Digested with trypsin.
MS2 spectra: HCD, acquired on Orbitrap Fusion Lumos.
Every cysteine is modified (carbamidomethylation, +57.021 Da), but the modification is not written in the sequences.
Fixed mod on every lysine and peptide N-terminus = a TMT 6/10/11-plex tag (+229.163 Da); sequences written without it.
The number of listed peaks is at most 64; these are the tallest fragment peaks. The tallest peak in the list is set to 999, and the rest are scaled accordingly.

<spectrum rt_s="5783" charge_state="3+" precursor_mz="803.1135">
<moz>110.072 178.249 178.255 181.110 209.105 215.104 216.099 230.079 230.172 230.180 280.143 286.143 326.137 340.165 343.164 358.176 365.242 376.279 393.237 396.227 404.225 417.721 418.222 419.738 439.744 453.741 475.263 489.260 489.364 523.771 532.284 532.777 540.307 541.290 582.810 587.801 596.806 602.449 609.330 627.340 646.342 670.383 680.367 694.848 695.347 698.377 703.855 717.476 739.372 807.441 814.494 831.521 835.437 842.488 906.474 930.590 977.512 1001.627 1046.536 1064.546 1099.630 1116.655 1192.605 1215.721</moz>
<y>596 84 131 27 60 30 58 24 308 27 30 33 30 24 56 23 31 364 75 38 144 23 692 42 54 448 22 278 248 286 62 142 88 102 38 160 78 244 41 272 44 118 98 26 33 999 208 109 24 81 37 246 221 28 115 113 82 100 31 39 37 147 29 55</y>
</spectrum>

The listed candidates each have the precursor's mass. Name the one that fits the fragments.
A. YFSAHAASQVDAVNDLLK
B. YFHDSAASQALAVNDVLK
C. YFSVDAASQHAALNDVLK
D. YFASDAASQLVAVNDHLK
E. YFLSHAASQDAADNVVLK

Answer: A, YFSAHAASQVDAVNDLLK.

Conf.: high, 99%
What each peak is:
110.072 → imm(H)
181.110 → int(AH-CO)
209.105 → int(AH)
215.104 → int(VD)
216.099 → int(SQ)
230.079 → int(ND)
230.172 → intact tag
280.143 → int(AHA)
286.143 → int(VDA)
343.164 → int(QVD)
358.176 → int(AASQ)
365.242 → a(1)
376.279 → y(1)
393.237 → b(1)
418.222 → b(5)^2
453.741 → b(6)^2
489.260 → b(7)^2
489.364 → y(2)
523.771 → b(8)-H2O^2
532.777 → b(8)^2
540.307 → b(2)
587.801 → b(9)-H2O^2
596.806 → b(9)^2
602.449 → y(3)
609.330 → b(3)-H2O
627.340 → b(3)
646.342 → b(10)^2
670.383 → a(4)
680.367 → b(4)-H2O
694.848 → b(11)-H2O^2
695.347 → b(11)-NH3^2
698.377 → b(4)
703.855 → b(11)^2
717.476 → y(4)
739.372 → b(12)^2
807.441 → a(5)
814.494 → y(5)-NH3
831.521 → y(5)
835.437 → b(5)
906.474 → b(6)
930.590 → y(6)
977.512 → b(7)
1001.627 → y(7)
1046.536 → b(8)-H2O
1064.546 → b(8)
1099.630 → y(8)-NH3
1116.655 → y(8)
1192.605 → b(9)
1215.721 → y(9)